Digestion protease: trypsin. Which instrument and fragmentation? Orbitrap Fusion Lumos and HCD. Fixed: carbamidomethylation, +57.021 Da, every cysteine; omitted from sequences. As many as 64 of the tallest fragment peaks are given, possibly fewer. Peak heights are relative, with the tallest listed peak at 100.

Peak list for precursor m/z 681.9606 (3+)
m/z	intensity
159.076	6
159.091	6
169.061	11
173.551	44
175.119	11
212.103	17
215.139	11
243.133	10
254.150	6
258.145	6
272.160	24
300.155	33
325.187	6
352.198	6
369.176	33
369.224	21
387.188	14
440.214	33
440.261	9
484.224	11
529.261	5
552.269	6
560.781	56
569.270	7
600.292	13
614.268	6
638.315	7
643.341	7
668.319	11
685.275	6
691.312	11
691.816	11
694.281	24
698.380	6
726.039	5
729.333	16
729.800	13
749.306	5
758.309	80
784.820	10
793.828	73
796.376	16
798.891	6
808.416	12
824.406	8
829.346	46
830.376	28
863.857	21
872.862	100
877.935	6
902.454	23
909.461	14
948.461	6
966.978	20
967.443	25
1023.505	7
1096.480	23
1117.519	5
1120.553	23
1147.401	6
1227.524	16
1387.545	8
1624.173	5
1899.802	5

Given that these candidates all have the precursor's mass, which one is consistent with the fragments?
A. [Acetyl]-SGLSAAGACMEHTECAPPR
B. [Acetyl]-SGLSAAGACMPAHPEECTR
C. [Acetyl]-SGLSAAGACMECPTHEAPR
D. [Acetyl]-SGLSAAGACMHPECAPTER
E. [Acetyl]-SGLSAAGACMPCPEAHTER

[Acetyl]-SGLSAAGACMEHTECAPPR, candidate A. Counting the matched b and y ions gives 21 for A, 14 for B, 16 for C, 14 for D and 14 for E.

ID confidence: 99%
Peak assignments:
872.862 y16++
758.309 y13++
793.828 y14++
829.346 y15++
369.176 b4-H2O+
440.214 b5-H2O+
300.155 b3+
830.376 y7+
967.443 y8+
272.160 a3+
694.281 y11++
1096.480 y9+
369.224 y3+
863.857 y16-H2O++
729.333 y6+
1227.524 y10+
387.188 b4+
729.800 y12++
600.292 y5+
175.119 y1+
484.224 y8++
169.061 b2-H2O+
784.820 y14-H2O++
440.261 y4+
1387.545 y11+
614.268 y10++
685.275 y11-H2O++
159.076 a2+
258.145 int(GLS)
352.198 y3-NH3+
749.306 y13-H2O++
529.261 b6+